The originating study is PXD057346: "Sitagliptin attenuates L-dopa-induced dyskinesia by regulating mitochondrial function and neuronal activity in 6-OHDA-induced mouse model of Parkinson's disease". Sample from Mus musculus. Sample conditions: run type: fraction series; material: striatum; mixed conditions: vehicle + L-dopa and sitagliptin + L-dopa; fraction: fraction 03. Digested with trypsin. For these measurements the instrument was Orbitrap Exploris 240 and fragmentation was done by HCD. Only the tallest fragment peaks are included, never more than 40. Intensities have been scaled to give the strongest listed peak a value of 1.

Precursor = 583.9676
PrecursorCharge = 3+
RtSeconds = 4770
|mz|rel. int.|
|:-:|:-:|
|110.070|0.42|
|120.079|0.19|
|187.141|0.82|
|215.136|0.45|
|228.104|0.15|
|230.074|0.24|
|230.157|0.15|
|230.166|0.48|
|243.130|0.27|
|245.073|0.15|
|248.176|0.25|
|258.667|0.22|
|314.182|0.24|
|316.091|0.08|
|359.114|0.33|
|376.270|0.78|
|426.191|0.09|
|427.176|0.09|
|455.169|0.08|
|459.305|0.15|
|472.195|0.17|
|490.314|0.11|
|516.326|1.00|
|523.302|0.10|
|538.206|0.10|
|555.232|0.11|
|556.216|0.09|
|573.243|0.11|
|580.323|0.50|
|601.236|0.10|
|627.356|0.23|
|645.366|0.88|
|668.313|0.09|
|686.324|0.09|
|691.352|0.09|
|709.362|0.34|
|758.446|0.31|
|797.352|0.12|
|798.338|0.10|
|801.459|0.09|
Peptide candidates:
#1 TLNDELEIIEGM[+15.9949]K[+229.1629] [confident, 99%]
Modifications: oxidation on M12 and a TMT 6/10/11-plex tag on K13; Mass error: -14.8 ppm; Intensity explained: 70%; Backbone bonds with an ion: 7 of 12; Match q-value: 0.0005; Protein match: 60 kDa heat shock protein, mitochondrial (Hspd1, P63038); Taxon: Mus musculus; Precursor neutral mass: 1748.881 Da
Assigned peaks: 516.326 -> y3-CH4SO | 645.366 -> y4-CH4SO | 187.141 -> a2 | 376.270 -> y1 | 580.323 -> y3 | 230.166 -> intact tag | 215.136 -> b2 | 709.362 -> y4 | 359.114 -> int NDE | 758.446 -> y5-CH4SO | 472.195 -> int LNDE | 459.305 -> y2-CH4SO | 797.352 -> b7-H2O | 555.232 -> b5-H2O | 573.243 -> b5 | 798.338 -> b7-NH3 | 523.302 -> y2 | 686.324 -> b6 | 668.313 -> b6-H2O | 556.216 -> b5-NH3 | 427.176 -> b4-NH3 | 691.352 -> y4-H2O | 426.191 -> b4-H2O